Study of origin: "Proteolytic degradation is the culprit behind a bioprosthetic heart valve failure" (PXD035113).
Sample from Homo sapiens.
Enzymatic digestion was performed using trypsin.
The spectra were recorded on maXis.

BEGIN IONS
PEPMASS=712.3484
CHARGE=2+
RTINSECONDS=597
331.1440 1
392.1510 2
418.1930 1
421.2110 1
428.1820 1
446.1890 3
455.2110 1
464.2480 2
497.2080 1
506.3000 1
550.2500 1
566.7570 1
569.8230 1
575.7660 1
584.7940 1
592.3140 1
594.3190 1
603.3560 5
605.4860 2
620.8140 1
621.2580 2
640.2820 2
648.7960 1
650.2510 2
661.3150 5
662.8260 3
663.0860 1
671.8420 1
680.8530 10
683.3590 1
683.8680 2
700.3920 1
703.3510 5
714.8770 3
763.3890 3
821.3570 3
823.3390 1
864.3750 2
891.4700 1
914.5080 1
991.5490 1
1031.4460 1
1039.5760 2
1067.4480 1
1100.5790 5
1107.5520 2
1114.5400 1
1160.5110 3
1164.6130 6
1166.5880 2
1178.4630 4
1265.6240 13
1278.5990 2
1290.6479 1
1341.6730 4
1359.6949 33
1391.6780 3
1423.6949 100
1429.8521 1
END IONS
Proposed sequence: TGTGESKC[Carbamidomethyl]PLM[Oxidation]VK
Conf.: 0.95
Modifications: carbamidomethylation on C8 and oxidation on M11; Monoisotopic mass: 1422.6847 Da; Precursor error: -1.7 ppm; Bond coverage: 7 of 12; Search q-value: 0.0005; Organism: Homo sapiens; Observed mass: 1422.682 Da; Order taken from the database: T1-G2, T3-G4, L10-K13
Ions assigned: {"506.3000": "y_4", "603.3560": "y_5", "763.3890": "y_6", "891.4700": "y_7", "1107.5520": "y_9", "1265.6240": "y_11", "446.1890": "b_5", "661.3150": "b_7", "821.3570": "b_8", "914.5080": "y_8-CH4SO", "1100.5790": "y_10-CH4SO", "428.1820": "b_5-H2O", "1160.5110": "b_11-H2O", "418.1930": "a_5", "703.3510": "precursor-H2O++", "1423.6949": "precursor"}